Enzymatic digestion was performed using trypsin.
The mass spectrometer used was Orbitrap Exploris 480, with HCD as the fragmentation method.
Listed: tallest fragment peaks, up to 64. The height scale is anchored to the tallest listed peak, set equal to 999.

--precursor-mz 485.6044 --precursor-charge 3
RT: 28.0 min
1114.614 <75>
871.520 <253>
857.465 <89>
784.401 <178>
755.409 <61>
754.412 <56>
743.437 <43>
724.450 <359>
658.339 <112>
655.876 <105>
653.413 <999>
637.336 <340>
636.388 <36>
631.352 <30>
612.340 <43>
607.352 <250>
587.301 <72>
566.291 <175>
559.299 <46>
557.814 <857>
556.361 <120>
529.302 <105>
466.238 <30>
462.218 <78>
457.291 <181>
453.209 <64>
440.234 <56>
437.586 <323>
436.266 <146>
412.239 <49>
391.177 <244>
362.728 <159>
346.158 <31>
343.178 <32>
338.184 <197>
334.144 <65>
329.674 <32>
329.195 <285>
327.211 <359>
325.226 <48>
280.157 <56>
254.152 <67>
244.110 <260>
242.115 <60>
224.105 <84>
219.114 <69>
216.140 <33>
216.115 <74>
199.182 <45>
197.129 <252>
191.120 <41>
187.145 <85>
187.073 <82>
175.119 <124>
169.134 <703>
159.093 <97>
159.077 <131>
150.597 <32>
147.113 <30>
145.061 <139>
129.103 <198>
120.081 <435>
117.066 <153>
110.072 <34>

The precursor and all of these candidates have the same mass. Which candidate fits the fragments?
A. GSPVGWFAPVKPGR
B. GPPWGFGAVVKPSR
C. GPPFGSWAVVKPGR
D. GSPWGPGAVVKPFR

A, GSPVGWFAPVKPGR. b and y ion matches: 18 for A, 1 for B, 5 for C and 5 for D.

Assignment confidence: secure, 99%
Explained peaks:
175.119	y1
329.195	y3
457.291	y4
556.361	y5
653.413	y6
327.211	y6²⁺
724.450	y7
362.728	y7²⁺
871.520	y8
436.266	y8²⁺
529.302	y9²⁺
1114.614	y10
557.814	y10²⁺
607.352	y11²⁺
655.876	y12²⁺
437.586	y12³⁺
145.061	b2
242.115	b3
612.340	b12²⁺
636.388	y6-NH3
224.105	b3-H2O
117.066	a2
169.134	internal-PV-CO
191.120	internal-FA-CO
197.129	internal-PV
216.115	internal-GW-CO
219.114	internal-FA
244.110	internal-GW
254.152	internal-PVG
325.226	internal-PVK
343.178	internal-VGW
391.177	internal-GWF
440.234	internal-PVGW
462.218	internal-GWFA
587.301	internal-PVGWF
658.339	internal-PVGWFA
120.081	imm F
159.093	imm W